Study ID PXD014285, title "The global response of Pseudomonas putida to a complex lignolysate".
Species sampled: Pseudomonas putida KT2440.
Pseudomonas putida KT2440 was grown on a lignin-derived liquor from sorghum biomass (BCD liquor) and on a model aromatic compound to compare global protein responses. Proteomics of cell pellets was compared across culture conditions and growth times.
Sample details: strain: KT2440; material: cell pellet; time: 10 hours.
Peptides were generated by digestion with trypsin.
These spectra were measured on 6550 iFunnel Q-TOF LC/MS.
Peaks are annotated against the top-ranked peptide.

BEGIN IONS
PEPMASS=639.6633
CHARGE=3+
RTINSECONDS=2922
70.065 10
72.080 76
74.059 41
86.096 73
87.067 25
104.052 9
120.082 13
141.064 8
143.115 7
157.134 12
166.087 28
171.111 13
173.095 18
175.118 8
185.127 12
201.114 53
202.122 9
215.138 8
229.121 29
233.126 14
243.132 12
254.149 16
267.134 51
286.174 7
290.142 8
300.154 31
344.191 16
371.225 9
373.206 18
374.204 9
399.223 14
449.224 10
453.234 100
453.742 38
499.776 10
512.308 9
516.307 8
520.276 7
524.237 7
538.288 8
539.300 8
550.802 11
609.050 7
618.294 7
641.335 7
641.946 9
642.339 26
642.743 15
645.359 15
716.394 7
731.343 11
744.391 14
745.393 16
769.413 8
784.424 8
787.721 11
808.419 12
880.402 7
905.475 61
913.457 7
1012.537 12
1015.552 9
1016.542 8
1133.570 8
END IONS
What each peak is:
y1 175.118
y2 290.142
y3²⁺ 202.122
y4 516.307
y5 645.359
y6 808.419
y7 905.475
y7²⁺ 453.234
b2 229.121
b3 300.154
b4 399.223
b5 512.308
b7 769.413
b9 913.457
b10 1012.537
internal-IA-CO 157.134
internal-AV 171.111
internal-IA 185.127
internal-LE-CO 215.138
internal-LE 243.132
internal-GVP 254.149
imm. P 70.065
imm. V 72.080
imm. L/I 86.096
Best hit: DIAVLEQSGVPYELLDR
Chance of being right: 0.99
Could also be: none close
Modifications: none; Precursor mass error: -11.0 ppm; Explained intensity: 48%; Backbone bonds with an ion: 13 of 16; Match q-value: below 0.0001; Organism: Pseudomonas putida; Measured neutral mass: 1915.968 Da; Order not shown by the fragments: D1-I2, E6-Q7, S8-G9